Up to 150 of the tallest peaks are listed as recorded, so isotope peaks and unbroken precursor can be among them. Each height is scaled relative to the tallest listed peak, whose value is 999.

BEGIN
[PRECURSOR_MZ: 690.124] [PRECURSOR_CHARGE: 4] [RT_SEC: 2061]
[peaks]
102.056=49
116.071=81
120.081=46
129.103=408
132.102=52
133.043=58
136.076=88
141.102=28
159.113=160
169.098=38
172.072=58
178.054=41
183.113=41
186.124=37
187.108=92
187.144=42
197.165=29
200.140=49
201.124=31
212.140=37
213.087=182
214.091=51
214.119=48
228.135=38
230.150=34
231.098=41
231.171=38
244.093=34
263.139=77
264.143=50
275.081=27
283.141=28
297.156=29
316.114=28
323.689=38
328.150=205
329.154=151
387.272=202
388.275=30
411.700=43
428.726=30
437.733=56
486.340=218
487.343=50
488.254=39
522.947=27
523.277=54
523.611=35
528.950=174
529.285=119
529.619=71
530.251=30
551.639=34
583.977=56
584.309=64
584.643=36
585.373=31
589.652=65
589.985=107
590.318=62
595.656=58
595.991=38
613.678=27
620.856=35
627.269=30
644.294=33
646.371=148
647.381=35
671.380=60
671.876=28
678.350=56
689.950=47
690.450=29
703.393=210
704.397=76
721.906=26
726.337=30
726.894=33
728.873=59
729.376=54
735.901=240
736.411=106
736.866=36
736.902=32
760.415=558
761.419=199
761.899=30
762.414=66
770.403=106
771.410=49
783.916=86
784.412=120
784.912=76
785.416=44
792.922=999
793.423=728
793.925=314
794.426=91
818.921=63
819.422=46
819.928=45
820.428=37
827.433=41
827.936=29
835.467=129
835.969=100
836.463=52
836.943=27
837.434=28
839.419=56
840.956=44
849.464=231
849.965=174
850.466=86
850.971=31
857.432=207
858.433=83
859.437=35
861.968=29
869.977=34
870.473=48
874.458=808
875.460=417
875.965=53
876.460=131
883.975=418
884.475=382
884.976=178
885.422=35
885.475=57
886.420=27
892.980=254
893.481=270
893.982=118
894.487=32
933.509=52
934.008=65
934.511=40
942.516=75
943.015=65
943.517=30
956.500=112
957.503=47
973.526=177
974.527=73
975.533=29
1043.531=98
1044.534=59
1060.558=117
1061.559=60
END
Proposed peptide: KTLGGKEIRQETENISVNGGC(+57.02)VRVL (0.99)
Mods: carbamidomethylation on C21 | Formula: C115H201N37O39S | Share of listed intensity explained: 75% | Backbone bonds with an ion: 16 of 24 | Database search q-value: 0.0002 | From protein: VWFC domain-containing protein (BOX15_Mlig025292g3, A0A267DTH6) | Protein positions: 86-110 | Residues the ladder does not order: K1-T2, L3-K6, E7-E11
Annotated peaks: 132.102 -> y(1), 231.171 -> y(2), 387.272 -> y(3), 486.340 -> y(4), 646.371 -> y(5), 323.689 -> y(5)^2, 703.393 -> y(6), 760.415 -> y(7), 874.458 -> y(8), 437.733 -> y(8)^2, 973.526 -> y(9), 1060.558 -> y(10), 230.150 -> b(2), 585.373 -> b(6), 620.856 -> b(11)^2, 671.380 -> b(12)^2, 735.901 -> b(13)^2, 792.922 -> b(14)^2, 528.950 -> b(14)^3, 849.464 -> b(15)^2, 892.980 -> b(16)^2, 595.656 -> b(16)^3, 942.516 -> b(17)^2, 857.432 -> y(8)-NH3, 956.500 -> y(9)-NH3, 1043.531 -> y(10)-NH3, 212.140 -> b(2)-H2O, 726.894 -> b(13)-H2O^2, 783.916 -> b(14)-H2O^2, 784.412 -> b(14)-NH3^2, 840.956 -> b(15)-NH3^2, 883.975 -> b(16)-H2O^2, 933.509 -> b(17)-H2O^2, 934.008 -> b(17)-NH3^2, 159.113 -> SV-CO internal, 169.098 -> SV-H2O internal, 172.072 -> NG internal, 183.113 -> IS-H2O internal, 186.124 -> GK internal, 187.108 -> SV internal, 200.140 -> NI-CO internal, 201.124 -> IS internal, 213.087 -> ET-H2O internal, 214.119 -> VN internal, 228.135 -> NI internal, 231.098 -> ET internal, 244.093 -> EN internal, 275.081 -> GGC(+57.02) internal, 102.056 -> Imm-E, 133.043 -> Imm-C(cam), 214.091 -> ET-H2O internal+i, 388.275 -> y(3)+i, 487.343 -> y(4)+i, 529.285 -> b(14)^3+i, 529.619 -> b(14)^3+2i, 595.991 -> b(16)^3+i, 671.876 -> b(12)^2+i, 704.397 -> y(6)+i, 761.419 -> y(7)+i, 784.912 -> b(14)-NH3^2+i, 785.416 -> b(14)-NH3^2+2i, 793.423 -> b(14)^2+i, 793.925 -> b(14)^2+2i, 794.426 -> b(14)^2+3i, 849.965 -> b(15)^2+i, 850.466 -> b(15)^2+2i, 850.971 -> b(15)^2+3i, 858.433 -> y(8)-NH3+i, 859.437 -> y(8)-NH3+2i, 875.460 -> y(8)+i, 876.460 -> y(8)+2i, 884.475 -> b(16)-H2O^2+i, 884.976 -> b(16)-H2O^2+2i, 885.475 -> b(16)-H2O^2+3i, 893.481 -> b(16)^2+i, 893.982 -> b(16)^2+2i, 894.487 -> b(16)^2+3i, 934.511 -> b(17)-NH3^2+i, 943.015 -> b(17)^2+i, 943.517 -> b(17)^2+2i, 957.503 -> y(9)-NH3+i, 974.527 -> y(9)+i, 975.533 -> y(9)+2i, 1044.534 -> y(10)-NH3+i, 1061.559 -> y(10)+i

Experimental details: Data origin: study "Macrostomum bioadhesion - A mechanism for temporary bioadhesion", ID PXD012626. The sample was prepared from Macrostomum lignano. Conditions of this sample: strain: DV1; material: tail tissue; extract: deglycosylated. The protease used was Lys-N. Fragmentation: HCD; instrument: Q Exactive.